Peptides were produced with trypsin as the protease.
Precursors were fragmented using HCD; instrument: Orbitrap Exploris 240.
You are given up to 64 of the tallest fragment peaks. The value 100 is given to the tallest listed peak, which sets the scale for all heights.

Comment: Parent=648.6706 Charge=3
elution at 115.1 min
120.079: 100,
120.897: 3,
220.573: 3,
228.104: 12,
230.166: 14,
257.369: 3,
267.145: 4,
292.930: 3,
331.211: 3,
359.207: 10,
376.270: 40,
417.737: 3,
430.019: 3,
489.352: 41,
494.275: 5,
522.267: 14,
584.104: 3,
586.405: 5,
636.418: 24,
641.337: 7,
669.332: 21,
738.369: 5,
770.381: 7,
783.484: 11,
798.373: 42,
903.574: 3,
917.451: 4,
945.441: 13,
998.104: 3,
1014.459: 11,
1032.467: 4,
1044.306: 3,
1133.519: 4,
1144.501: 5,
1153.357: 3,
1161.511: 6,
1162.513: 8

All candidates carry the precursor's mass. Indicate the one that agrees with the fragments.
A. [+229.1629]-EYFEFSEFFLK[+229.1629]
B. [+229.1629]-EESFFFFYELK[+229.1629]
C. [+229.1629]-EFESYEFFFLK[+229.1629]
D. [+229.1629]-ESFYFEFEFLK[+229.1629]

The answer is [+229.1629]-EYFEFSEFFLK[+229.1629], option A. Counting the matched b and y ions gives 10 for A, 3 for B, 7 for C and 4 for D.

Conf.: 99%
Peak annotations: F immonium = 120.079, whole tag = 230.166, a1 = 331.211, b1 = 359.207, y1 = 376.270, y2 = 489.352, a2 = 494.275, b2 = 522.267, y3 = 636.418, a3 = 641.337, b3 = 669.332, a4 = 770.381, y4 = 783.484, b4 = 798.373, a5 = 917.451, b5 = 945.441, b6-H2O = 1014.459, b6 = 1032.467, a7 = 1133.519, b7 = 1161.511, b7+i = 1162.513